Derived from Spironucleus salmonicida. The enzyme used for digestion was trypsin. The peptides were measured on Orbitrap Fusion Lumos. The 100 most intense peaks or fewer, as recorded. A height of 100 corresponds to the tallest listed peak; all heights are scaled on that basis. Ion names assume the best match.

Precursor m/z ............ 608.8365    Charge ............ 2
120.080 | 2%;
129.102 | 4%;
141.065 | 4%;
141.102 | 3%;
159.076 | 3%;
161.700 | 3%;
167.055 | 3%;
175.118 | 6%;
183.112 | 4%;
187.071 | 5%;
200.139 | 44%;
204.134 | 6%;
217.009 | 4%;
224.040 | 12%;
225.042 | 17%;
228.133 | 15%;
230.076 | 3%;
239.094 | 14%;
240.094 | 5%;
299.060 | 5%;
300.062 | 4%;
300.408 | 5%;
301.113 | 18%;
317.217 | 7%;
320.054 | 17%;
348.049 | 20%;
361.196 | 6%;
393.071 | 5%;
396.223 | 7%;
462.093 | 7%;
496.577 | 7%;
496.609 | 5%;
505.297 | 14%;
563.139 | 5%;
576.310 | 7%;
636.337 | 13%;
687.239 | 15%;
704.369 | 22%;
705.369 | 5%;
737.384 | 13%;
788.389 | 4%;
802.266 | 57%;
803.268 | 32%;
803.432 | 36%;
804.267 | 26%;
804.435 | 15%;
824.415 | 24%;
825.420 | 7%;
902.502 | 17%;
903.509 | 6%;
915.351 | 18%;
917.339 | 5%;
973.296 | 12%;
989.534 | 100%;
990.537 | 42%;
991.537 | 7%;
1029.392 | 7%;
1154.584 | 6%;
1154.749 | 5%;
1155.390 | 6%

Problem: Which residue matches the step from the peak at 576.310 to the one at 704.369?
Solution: With a residue mass of 128.059, glutamine (Q) matches the gap of 128.059.

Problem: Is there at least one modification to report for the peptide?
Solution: No, none to report.

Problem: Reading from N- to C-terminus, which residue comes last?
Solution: It is arginine (R).

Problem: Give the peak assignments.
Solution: 175.118 [y1 +R], 576.310 [y5], 704.369 [y6 +Q], 803.432 [y7 +V], 902.502 [y8 +V], 989.534 [y9 +S], 228.133 [b2 +NI], 396.223 [b4-H2O], 200.139 [a2], 705.369 [y6 M+1], 804.435 [y7 M+1], 903.509 [y8 M+1], 990.537 [y9 M+1], 991.537 [y9 M+2]

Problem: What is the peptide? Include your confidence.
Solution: NISVVQNISSR (0.99)